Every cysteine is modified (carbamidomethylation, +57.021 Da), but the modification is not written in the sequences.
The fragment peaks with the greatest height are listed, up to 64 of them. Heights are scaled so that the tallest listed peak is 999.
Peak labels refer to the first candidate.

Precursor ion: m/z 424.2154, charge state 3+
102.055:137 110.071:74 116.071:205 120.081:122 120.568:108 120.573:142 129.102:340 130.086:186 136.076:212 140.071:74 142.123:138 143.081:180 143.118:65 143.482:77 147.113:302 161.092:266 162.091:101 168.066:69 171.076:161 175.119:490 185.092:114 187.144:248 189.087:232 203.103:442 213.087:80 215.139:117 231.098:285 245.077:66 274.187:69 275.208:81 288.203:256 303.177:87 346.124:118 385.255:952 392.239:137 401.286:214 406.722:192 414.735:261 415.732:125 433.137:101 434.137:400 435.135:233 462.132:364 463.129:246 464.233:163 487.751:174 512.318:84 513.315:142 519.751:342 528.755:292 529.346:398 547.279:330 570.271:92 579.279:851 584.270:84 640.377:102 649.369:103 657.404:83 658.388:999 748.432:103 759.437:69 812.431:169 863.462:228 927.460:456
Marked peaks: y9(2+) (579.279); y7 (927.460); y8-H2O(2+) (519.751); y1-H2O (129.102); y1 (147.113); y8(2+) (528.755); a2 (187.144); y6(2+) (406.722); y1-NH3 (130.086); y6 (812.431); y7(2+) (464.233); imm. E (102.055); imm. F (120.081); TED internal (346.124); b2 (215.139); y9-H2O(2+) (570.271); y2 (275.208)
Best hit: ITEDFNM[+31.9898]LKK (confidence 90%)
Modifications: dioxidation on M7
Monoisotopic mass: 1269.6275 Da
Precursor mass error: -2.4 ppm
Explained intensity: 30%
Backbone bonds with an ion: 6 of 9
From protein: Mitotic chromosome and X-chromosome-associated protein mix-1 (mix-1, Q09591)
Location: 1023-1032
Observed mass: 1269.624 Da
Order not fixed by the main ion series: F5-L8

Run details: The origin of the sample is Caenorhabditis elegans. Recorded for this sample: treatment: BS3 cross-linking; dose: 0.5 mM BS3; extract: in-gel trypsin digest of cross-linked bands. Digested with trypsin. Tandem mass spectra were obtained on Orbitrap Ascend.